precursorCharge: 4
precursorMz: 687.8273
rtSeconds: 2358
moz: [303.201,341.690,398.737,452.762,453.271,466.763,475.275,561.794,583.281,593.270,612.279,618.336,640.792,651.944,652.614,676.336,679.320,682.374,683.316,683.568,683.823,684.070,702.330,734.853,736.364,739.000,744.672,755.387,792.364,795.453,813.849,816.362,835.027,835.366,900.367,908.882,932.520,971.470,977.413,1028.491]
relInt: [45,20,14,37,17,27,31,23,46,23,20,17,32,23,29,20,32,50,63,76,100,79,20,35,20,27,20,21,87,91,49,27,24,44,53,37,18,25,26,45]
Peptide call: LRQFHLHW(+3.99)GSSDDHGSEHTVDGVK - probable, 90%
Elemental formula: C118H174N38O39; Calculated mass: 2747.2800 Da; Bonds covered: 12 of 23; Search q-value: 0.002; Source protein: Carbonic anhydrase 3 (Ca3, P16015)
Annotation: {"y3": 303.20, "b5 2+": 341.69, "b7 2+": 466.76, "b8 2+": 561.79, "y11 2+": 583.28, "b15 3+": 593.27, "y6": 618.34, "y12 2+": 640.79, "y18 3+": 651.94, "b5": 682.37, "precursor-H2O 4+": 683.32, "precursor-NH3 4+": 683.57, "precursor-NH3 4+ 13C": 683.82, "precursor-NH3 4+ 13C2": 684.07, "b12 2+": 734.85, "b19 3+": 744.67, "b13 2+": 792.36, "b6": 795.45, "y16 2+": 813.85, "b22 3+": 835.03, "b22 3+ 13C": 835.37, "y17-NH3 2+": 900.37, "y17 2+": 908.88, "b7": 932.52, "y9": 971.47, "y18 2+": 977.41, "y10": 1028.49}

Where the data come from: The sample comes from Mus musculus. Recorded for this sample: material: tibialis anterior muscle (pooled); extract: diGly (K-ε-GG) ubiquitin remnant peptide enrichment. Digestion protease: trypsin. The instrument was Orbitrap Fusion Lumos, and the fragmentation method was HCD.